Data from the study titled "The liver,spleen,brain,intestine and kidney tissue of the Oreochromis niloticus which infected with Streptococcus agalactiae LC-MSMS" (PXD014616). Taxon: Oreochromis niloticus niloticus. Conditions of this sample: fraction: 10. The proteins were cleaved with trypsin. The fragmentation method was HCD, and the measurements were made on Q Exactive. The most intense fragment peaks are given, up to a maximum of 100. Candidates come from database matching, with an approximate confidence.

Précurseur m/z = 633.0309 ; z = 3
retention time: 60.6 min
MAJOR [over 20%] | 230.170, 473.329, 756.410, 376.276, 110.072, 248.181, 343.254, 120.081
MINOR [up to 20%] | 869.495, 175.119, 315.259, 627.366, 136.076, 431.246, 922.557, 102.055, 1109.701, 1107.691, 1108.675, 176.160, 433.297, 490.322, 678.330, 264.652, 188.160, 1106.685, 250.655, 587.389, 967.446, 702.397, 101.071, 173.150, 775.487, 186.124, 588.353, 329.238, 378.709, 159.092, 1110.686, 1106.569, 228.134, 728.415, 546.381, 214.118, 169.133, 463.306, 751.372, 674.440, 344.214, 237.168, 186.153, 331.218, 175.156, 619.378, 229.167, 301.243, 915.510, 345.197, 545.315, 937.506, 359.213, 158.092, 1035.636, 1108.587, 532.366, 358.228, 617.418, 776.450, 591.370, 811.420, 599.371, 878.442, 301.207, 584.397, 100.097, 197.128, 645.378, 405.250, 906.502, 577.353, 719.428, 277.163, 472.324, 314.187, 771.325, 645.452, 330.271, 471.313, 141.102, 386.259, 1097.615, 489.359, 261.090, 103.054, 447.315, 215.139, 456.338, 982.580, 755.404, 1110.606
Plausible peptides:
- [+229.1629]-NSPVEILNVNDPK[+229.1629] (prob. 99%)
Modified residues: a TMT 6/10/11-plex tag on the N-terminus and a TMT 6/10/11-plex tag on K13; Formula: C78[13C]8H143N19[15N]2O26; Monoisotopic mass: 1896.0722 Da; Mass error: -0.7 ppm; Intensity explained: 42%; Backbone bonds with an ion: 10 of 12; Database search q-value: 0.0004; Protein: Neural cell adhesion molecule L1 (LOC100712012, I3KBW9); Position in protein: 945-957; Protein's organism: Oreochromis niloticus; Observed mass: 1896.071 Da; Order not fixed by the main ion series: P3-V4, N8-V9
Identified fragments: imm E at 102.055; cleaved tag at 230.170; y2++ at 237.168; b1 at 344.214; y1 at 376.276; b2 at 431.246; y2 at 473.329; y3 at 588.353; a4 at 599.371; b4 at 627.366; y4 at 702.397; a5 at 728.415; b5 at 756.410; b6 at 869.495; y6 at 915.510; b7 at 982.580